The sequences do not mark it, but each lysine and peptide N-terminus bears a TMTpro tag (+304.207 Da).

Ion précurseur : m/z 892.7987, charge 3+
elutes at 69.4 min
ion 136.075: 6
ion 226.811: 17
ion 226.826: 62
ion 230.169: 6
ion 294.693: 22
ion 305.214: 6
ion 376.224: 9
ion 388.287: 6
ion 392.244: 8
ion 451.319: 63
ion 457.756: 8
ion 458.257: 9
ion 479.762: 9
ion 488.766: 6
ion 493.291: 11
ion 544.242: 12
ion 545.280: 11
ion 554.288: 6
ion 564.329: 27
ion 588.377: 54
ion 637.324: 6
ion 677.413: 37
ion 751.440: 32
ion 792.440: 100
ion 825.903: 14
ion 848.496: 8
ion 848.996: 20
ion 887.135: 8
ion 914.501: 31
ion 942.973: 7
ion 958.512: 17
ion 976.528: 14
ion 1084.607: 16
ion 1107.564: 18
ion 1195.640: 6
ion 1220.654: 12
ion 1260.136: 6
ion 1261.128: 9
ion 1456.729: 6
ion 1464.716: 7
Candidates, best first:
1. STAIDPSMIDEQGIYYHK | 99%
Formula: C107[13C]14H188N24[15N]4O37S | Calculated mass: 2675.3762 Da | Precursor mass error: -0.7 ppm | Matched intensity: 73% | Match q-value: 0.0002
What each peak is: y1 451.319; y2 588.377; y2(2+) 294.693; y3 751.440; y3(2+) 376.224; y4 914.501; y4(2+) 457.756; y6 1084.607; y9 1456.729; y13(2+) 942.973; b1 392.244; b2 493.291; b3 564.329; b4 677.413; b5 792.440; b7 976.528; b8 1107.564; b9 1220.654; b11 1464.716; y7-17 1195.640; b7-18 958.512; int(PSMID) 544.242; Imm-Y 136.075; cleaved tag 305.214; y4(2+) M+1 458.257

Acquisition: The proteins had been digested by trypsin. These spectra were measured on Orbitrap Fusion Lumos.